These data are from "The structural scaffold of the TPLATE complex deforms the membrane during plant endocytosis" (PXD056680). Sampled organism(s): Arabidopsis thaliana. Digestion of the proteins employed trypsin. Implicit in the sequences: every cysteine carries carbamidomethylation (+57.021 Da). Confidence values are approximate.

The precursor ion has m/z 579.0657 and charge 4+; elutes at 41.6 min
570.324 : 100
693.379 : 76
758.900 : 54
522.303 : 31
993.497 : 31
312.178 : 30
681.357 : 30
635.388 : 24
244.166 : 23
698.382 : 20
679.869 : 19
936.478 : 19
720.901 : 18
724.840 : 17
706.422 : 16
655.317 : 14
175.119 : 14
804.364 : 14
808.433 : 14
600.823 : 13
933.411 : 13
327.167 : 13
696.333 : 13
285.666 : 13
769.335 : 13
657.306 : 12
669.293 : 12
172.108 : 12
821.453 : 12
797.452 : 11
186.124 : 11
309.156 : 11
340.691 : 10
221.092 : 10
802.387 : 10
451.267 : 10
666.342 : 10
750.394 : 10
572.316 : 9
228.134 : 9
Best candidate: GKPPRPVPLSPSDGMVQPTQPK
Reliability: 90%
Could also be: none
Mods: none | Formula: C102H169N29O30S | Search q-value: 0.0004 | Measured neutral mass: 2312.234 Da | Order taken from the database: G1-K2, P3-G14, P18-Q20, P21-K22
Assigned peaks: 186.12 (b2); 228.13 (y4-H2O++); 244.17 (y2); 285.67 (y5++); 309.16 (QPT-H2O internal); 327.17 (QPT internal); 340.69 (y6-H2O++); 570.32 (y5); 681.36 (y6-NH3); 693.38 (b14++); 698.38 (y6); 750.39 (b15-NH3++); 758.90 (b15++); 797.45 (y7); 808.43 (b16++)